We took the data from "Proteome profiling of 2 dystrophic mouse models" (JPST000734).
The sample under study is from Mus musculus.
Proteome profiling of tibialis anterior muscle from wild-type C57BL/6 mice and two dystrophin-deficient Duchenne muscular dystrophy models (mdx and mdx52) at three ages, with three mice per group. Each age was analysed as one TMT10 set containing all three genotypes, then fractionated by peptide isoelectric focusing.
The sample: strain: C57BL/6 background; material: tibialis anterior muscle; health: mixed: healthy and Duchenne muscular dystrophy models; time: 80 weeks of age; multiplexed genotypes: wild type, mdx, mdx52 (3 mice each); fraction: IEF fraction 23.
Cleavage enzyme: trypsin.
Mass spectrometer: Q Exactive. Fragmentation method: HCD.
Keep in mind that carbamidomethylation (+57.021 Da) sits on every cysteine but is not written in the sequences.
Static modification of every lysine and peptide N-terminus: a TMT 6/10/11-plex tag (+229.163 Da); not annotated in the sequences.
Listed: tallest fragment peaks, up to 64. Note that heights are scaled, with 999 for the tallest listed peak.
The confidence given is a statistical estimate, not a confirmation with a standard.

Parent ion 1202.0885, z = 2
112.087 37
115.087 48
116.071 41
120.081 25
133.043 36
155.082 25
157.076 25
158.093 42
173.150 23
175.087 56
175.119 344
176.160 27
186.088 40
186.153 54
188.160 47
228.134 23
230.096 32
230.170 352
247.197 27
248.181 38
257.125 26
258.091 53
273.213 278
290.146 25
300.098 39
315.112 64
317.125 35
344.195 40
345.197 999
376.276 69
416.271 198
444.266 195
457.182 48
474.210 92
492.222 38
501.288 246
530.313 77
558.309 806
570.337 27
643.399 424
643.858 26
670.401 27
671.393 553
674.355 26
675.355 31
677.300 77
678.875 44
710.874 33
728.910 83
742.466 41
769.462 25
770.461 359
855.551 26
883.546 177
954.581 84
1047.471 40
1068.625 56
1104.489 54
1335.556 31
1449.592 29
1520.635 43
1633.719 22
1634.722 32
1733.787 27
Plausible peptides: {"DVGGIVLANACGPCIGQW(ox)DR": "90%"}
Mods: oxidation on W18
Elemental formula: C99[13C]4H164N29[15N]O32S2
Precursor mass error: -2.1 ppm
Matched intensity: 82%
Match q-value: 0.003
Protein match: Aconitate hydratase, mitochondrial (Aco2, Q99KI0)
Precursor neutral mass: 2402.162 Da
Order taken from the database: A10-C11, P13-I15, G16-Q17
Assignments:
m/z 112.087: R-NH3 immonium
m/z 133.043: C(cam) immonium
m/z 155.082: int GP
m/z 158.093: y1-NH3+
m/z 175.119: y1+
m/z 186.088: int AN
m/z 228.134: int GGI
m/z 230.096: int PC-CO
m/z 230.170: cleaved tag
m/z 257.125: int ANA
m/z 258.091: int PC
m/z 290.146: y2+
m/z 315.112: int CGP
m/z 345.197: b1+
m/z 416.271: a2+
m/z 444.266: b2+
m/z 474.210: y3-H2O+
m/z 492.222: y3+
m/z 501.288: b3+
m/z 530.313: a4+
m/z 558.309: b4+
m/z 643.399: a5+
m/z 671.393: b5+
m/z 677.300: y5+
m/z 742.466: a6+
m/z 770.461: b6+
m/z 855.551: a7+
m/z 883.546: b7+
m/z 954.581: b8+
m/z 1047.471: y8+
m/z 1068.625: b9+
m/z 1104.489: y9+
m/z 1335.556: y11+
m/z 1449.592: y12+
m/z 1520.635: y13+
m/z 1633.719: y14+
m/z 1634.722: y14+ iso1